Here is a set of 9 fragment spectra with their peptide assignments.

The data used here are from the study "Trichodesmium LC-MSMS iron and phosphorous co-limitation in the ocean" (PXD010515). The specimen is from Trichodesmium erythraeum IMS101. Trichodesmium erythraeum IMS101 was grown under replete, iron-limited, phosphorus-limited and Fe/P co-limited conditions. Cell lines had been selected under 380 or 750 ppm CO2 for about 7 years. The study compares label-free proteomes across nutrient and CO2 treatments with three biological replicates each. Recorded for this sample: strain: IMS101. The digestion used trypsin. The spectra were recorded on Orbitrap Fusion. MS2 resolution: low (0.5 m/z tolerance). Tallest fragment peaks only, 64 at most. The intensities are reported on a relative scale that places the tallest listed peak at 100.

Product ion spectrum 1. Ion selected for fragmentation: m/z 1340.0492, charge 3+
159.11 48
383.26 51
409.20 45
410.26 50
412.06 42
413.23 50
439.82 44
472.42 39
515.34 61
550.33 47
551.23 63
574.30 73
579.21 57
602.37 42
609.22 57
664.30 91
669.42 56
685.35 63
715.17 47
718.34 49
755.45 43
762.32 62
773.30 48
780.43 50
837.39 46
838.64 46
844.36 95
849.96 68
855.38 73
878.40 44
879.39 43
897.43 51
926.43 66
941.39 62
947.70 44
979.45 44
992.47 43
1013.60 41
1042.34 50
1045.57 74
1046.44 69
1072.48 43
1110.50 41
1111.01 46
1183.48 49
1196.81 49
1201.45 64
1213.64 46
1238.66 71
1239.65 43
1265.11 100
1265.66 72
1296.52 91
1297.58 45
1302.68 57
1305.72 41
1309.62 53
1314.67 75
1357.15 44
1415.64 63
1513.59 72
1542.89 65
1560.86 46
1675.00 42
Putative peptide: TIWDKEAQEVILPSTTGQLGILGGHAPLLTALDTGVM[Oxidation]R (confidence 90%)
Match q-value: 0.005
Organism: Trichodesmium erythraeum
Precursor neutral mass: 4017.126 Da
Peak assignments: 159.11: Imm-W, 551.23: b9++, 579.21: y5+, 762.32: b13++, 773.30: b6+, 844.36: b7+, 878.40: y8+, 979.45: y9+, 1302.68: y12+

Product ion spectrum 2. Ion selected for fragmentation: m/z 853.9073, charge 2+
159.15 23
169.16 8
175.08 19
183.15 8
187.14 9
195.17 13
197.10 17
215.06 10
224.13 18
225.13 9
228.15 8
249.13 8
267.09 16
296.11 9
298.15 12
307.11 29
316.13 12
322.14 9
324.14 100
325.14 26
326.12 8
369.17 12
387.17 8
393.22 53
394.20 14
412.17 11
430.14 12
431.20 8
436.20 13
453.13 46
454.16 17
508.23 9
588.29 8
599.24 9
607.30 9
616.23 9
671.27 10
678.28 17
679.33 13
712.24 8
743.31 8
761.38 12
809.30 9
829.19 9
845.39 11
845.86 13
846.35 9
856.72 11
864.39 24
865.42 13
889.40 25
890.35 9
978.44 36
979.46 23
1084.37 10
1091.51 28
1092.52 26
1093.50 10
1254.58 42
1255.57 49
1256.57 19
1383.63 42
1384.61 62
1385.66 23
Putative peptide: WHEYLNWAVDAFR (confidence 99%)
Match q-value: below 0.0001
Organism: Trichodesmium erythraeum
Precursor neutral mass: 1705.800 Da
Peak assignments: 175.08: y1+, 296.11: a2+, 322.14: y2+, 324.14: b2+, 393.22: y3+, 394.20: y3+ 13C, 453.13: b3+, 454.16: b3+ 13C, 508.23: y4+, 588.29: a4+, 607.30: y5+, 616.23: b4+, 678.28: y6+, 864.39: y7+, 865.42: y7+ 13C, 978.44: y8+, 979.46: y8+ 13C, 1091.51: y9+, 1254.58: y10+, 1383.63: y11+

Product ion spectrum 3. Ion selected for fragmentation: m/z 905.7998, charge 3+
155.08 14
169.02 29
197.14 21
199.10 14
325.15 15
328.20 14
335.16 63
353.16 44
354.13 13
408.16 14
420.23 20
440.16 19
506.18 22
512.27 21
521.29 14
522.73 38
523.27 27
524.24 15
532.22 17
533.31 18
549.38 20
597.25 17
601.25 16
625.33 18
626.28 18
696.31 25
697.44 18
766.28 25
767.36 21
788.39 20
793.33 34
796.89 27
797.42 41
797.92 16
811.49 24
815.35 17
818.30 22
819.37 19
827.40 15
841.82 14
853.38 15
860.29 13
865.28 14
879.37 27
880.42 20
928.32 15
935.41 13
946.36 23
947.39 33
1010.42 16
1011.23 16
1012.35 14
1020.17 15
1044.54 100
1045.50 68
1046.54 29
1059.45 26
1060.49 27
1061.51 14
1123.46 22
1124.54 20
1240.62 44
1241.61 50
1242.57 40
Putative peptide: M[Oxidation]DDKLM[Oxidation]LMIPGPTPVPETALLAMAK (confidence 90%)
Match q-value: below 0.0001
Organism: Trichodesmium erythraeum
Precursor neutral mass: 2714.378 Da
Peak assignments: 420.23: y4+, 440.16: b7++, 506.18: b4+, 522.73: y10++, 533.31: y5+, 601.25: b5-H2O+, 766.28: b6+, 797.42: y16++, 827.40: b15-H2O++, 853.38: y17++, 879.37: b7+, 880.42: b7+ 13C, 947.39: y9+, 1010.42: b8+, 1044.54: y10+, 1045.50: y10+ 13C, 1123.46: b9+, 1240.62: y12+

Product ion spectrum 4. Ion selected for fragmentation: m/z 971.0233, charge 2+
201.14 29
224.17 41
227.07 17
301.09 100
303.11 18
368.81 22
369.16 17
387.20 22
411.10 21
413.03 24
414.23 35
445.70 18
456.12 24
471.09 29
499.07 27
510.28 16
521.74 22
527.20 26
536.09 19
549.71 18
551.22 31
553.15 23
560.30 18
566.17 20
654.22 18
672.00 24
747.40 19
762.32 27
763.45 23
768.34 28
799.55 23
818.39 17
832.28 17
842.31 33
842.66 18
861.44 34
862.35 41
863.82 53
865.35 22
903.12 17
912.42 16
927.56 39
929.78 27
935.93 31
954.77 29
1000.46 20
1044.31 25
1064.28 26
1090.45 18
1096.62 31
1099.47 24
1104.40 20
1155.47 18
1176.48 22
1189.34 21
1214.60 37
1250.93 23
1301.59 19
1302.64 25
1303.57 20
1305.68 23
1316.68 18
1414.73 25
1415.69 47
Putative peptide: ANDIILSVDNQQLGANKK (confidence 90%)
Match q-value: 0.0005
Organism: Trichodesmium erythraeum
Precursor neutral mass: 1940.032 Da
Peak assignments: 301.09: b3+, 414.23: b4+, 510.28: b5-NH3+, 527.20: b5+, 935.93: y17++, 1000.46: y9+, 1214.60: y11+, 1301.59: y12+, 1414.73: y13+

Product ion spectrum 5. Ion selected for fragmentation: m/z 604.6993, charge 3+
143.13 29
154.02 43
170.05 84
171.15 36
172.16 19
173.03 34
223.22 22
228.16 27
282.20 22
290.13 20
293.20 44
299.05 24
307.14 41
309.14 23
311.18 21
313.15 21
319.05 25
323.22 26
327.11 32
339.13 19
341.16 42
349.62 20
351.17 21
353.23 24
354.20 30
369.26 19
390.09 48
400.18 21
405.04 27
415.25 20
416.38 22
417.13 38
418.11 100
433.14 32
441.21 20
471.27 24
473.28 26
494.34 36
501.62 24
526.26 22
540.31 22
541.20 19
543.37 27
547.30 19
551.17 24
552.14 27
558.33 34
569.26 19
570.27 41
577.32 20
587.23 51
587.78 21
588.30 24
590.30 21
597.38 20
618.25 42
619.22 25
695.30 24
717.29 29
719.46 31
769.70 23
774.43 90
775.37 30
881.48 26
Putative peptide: GLGATSLLILVGVAIDTAK (confidence 99%)
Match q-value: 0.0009
Organism: Trichodesmium erythraeum
Precursor neutral mass: 1811.076 Da
Peak assignments: 143.13: a2+, 228.16: b3+, 319.05: y3+, 400.18: b5+, 547.30: y5+, 618.25: y6+, 717.29: y7+, 774.43: y8+, 775.37: y8+ 13C

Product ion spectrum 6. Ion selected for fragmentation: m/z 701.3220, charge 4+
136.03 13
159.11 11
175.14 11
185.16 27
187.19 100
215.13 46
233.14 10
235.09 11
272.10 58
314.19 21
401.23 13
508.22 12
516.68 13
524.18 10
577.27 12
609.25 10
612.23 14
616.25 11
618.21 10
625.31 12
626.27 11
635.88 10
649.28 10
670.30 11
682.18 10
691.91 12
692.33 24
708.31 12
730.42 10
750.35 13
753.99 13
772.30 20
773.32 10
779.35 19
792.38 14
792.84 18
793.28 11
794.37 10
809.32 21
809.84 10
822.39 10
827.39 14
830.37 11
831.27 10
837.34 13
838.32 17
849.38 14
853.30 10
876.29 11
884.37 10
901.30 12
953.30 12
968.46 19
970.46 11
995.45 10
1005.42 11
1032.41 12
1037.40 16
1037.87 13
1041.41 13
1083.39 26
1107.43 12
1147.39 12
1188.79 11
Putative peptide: TLVLSTDPAHSLADSFDMEM[Oxidation]SHEPR (confidence 98%)
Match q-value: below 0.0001
Organism: Trichodesmium erythraeum
Precursor neutral mass: 2801.259 Da
Peak assignments: 175.14: y1+, 187.19: a2+, 215.13: b2+, 272.10: y2+, 314.19: b3+, 401.23: y3+, 516.68: y8++, 618.21: b12++, 625.31: y5+, 730.42: b7+, 772.30: y6+, 773.32: y6+ 13C, 827.39: b8+, 884.37: y15++ or y7-NH3+, 901.30: y7+, 1032.41: y8+, 1037.40: y18++, 1147.39: y9+, 1188.79: y21++

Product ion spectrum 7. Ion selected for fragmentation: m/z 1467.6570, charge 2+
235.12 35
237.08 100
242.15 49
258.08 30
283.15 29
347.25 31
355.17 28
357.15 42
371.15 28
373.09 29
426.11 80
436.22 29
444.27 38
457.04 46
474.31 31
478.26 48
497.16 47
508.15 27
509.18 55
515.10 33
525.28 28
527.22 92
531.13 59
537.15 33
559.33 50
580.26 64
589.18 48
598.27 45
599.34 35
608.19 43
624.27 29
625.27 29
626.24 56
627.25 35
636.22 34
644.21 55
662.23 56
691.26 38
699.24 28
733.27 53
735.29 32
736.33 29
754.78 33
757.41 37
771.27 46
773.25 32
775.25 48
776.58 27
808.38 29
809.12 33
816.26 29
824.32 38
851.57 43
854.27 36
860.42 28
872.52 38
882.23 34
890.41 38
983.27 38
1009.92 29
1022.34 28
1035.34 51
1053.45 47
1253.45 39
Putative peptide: TVTC[Carbamidomethyl]SLLDYEAGSEAATYFDYVIGAMS (confidence 90%)
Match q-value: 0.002
Organism: Trichodesmium erythraeum
Precursor neutral mass: 2933.299 Da
Peak assignments: 237.08: y2+, 478.26: y5+, 531.13: b5-H2O+, 644.21: b6-H2O+, 662.23: b6+, 757.41: b7-H2O+, 775.25: b7+, 890.41: b8+, 1035.34: b9-H2O+, 1053.45: b9+, 1253.45: b11+

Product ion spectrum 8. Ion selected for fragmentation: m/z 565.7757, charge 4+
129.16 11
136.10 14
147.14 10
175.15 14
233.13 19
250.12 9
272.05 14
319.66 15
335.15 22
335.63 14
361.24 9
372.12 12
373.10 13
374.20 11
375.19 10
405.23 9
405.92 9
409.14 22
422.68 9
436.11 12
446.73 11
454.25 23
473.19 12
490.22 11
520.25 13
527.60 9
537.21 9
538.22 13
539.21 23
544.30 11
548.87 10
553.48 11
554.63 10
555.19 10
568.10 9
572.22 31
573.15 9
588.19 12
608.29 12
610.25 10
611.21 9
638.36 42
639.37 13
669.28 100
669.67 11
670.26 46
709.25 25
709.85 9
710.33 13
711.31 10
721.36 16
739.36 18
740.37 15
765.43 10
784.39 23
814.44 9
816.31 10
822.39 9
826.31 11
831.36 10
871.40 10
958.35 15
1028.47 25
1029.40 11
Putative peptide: MKLEEINQNQHSSLATM[Oxidation]NR (confidence 90%)
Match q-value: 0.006
Organism: Trichodesmium erythraeum
Precursor neutral mass: 2259.074 Da
Peak assignments: 175.15: y1+, 373.10: b3+ or b6++, 436.11: y3+, 520.25: y4-NH3+, 537.21: y4+, 572.22: y10-H2O++ or y10-NH3++, 608.29: y5+, 721.36: y6+

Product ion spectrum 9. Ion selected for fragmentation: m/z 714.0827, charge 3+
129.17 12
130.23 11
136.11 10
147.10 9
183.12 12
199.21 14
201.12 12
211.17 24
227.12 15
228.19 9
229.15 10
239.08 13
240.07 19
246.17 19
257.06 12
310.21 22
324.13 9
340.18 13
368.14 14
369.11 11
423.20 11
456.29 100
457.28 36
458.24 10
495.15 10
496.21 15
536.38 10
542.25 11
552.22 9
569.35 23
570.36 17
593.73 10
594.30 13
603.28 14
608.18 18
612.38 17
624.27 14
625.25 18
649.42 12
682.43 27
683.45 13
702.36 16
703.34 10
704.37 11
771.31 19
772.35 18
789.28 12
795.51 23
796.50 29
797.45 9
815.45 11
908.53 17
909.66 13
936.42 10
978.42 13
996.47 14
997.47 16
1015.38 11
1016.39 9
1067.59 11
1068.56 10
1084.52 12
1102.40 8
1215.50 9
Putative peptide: QQQQEFKDSLIILIPLVK (confidence 99%)
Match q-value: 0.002
Organism: Trichodesmium erythraeum
Precursor neutral mass: 2139.226 Da
Peak assignments: 147.10: y1+, 239.08: b2-H2O+, 240.07: b2-NH3+, 246.17: y2+, 257.06: b2+, 368.14: b3-NH3+, 456.29: y4+, 457.28: y4+ 13C, 495.15: b4-H2O+, 496.21: b4-NH3+, 569.35: y5+, 612.38: y11++, 624.27: b5-H2O+, 625.25: b5-NH3+, 682.43: y6+, 683.45: y6+ 13C, 771.31: b6-H2O+, 789.28: b6+, 795.51: y7+, 908.53: y8+, 909.66: y8+ 13C, 997.47: b17++ or y17-H2O++, 1015.38: b8-NH3+, 1016.39: b8-NH3+ 13C